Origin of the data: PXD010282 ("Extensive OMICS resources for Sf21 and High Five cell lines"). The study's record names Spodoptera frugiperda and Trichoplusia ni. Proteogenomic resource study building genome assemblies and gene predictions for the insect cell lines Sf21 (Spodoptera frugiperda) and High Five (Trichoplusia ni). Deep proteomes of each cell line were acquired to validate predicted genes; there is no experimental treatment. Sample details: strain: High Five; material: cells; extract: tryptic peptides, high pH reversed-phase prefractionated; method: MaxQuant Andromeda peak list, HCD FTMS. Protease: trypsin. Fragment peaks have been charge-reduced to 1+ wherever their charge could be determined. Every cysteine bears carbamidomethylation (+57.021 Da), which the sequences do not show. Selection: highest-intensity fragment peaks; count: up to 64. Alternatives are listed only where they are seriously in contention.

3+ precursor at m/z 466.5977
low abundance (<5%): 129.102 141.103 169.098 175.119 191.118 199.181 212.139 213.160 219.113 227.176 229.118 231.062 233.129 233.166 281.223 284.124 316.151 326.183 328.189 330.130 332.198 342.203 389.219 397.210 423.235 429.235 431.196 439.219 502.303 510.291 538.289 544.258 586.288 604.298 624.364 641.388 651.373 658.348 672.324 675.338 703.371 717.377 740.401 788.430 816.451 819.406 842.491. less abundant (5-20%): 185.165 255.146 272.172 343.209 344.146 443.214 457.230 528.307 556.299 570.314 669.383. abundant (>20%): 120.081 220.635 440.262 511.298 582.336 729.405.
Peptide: LVDDLLFAAPAPR
Conf.: confident, 99%
Also possible: none in contention
PTMs: none
Elemental formula: C65H104N16O18
Calculated mass: 1396.7715 Da
Precursor mass error: -0.1 ppm
Intensity explained: 88%
Backbone bonds with an ion: 11 of 12
Residues whose order the peaks leave open: L1-V2
Fragment assignments: y4 at 440.262, immonium F at 120.081, y6 at 582.336, y5 at 511.298, y7 at 729.405, y4 2+ at 220.635, internal-DDL at 344.146, b5 at 556.299, internal-DDLL at 457.230, y2-NH3 at 255.146, b6 at 669.383, y2 at 272.172, b4 at 443.214, a2 at 185.165, y3 at 343.209, a5 at 528.307, b7 at 816.451, internal-VDD at 330.130, internal-FA at 219.113, y8 at 842.491, b2 at 213.160, internal-AP at 169.098, internal-AP-CO at 141.103, y4-NH3 at 423.235, y1 at 175.119, a6 at 641.388, internal-DLL at 342.203, internal-LL at 227.176, internal-DL at 229.118, b5-H2O at 538.289, internal-FA-CO at 191.118, y3-NH3 at 326.183, internal-DD at 231.062, b3 at 328.189, b6-H2O at 651.373, internal-LL-CO at 199.181, internal-LFA at 332.198